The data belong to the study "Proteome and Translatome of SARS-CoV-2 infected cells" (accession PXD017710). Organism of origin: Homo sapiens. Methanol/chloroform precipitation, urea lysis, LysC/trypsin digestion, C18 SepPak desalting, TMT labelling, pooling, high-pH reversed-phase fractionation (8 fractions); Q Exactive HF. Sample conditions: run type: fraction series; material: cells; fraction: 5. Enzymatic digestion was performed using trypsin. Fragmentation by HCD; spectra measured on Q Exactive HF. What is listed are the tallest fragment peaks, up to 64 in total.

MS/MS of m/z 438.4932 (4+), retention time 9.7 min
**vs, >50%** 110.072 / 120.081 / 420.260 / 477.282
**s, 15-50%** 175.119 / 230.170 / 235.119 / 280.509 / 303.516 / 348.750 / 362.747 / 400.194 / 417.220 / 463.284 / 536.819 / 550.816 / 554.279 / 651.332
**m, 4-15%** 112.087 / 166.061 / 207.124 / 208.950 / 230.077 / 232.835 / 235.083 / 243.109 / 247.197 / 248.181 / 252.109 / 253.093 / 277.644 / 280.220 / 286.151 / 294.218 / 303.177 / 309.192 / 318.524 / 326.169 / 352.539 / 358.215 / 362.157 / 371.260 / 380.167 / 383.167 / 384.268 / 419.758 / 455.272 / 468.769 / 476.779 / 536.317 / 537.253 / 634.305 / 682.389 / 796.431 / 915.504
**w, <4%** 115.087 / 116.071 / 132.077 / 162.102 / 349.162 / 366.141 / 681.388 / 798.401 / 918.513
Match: (+229.16)-K(+229.16)HDNFPHNQR
Reliability: 0.99
Competing matches: none found
Precursor error: +0.5 ppm
Share of listed intensity explained: 72%
Cleavages seen: 9 of 9
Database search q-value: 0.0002
Source protein: Translin-associated protein X (TSNAX, Q99598)
Organism: Homo sapiens
Measured neutral mass: 1749.944 Da
Order taken from the database: none
Fragment matches: 110.072 [immonium H], 112.087 [immonium R-NH3], 120.081 [immonium F], 175.119 [y1+], 207.124 [internal-PH-CO], 230.077 [internal-DN], 230.170 [cleaved tag], 235.119 [internal-PH], 243.109 [internal-NQ], 252.109 [internal-HN], 253.093 [internal-HD], 277.644 [y4++], 280.509 [b3+++], 286.151 [y2-NH3+], 294.218 [b1++], 303.177 [y2+], 318.524 [b4+++], 326.169 [y5++], 349.162 [internal-PHN], 362.747 [b2++], 380.167 [internal-HNQ], 400.194 [y3-NH3+], 417.220 [y3+], 420.260 [b3++], 468.769 [b4-NH3++], 477.282 [b4++], 537.253 [y4-NH3+], 550.816 [b5++], 554.279 [y4+], 634.305 [y5-NH3+], 651.332 [y5+], 798.401 [y6+]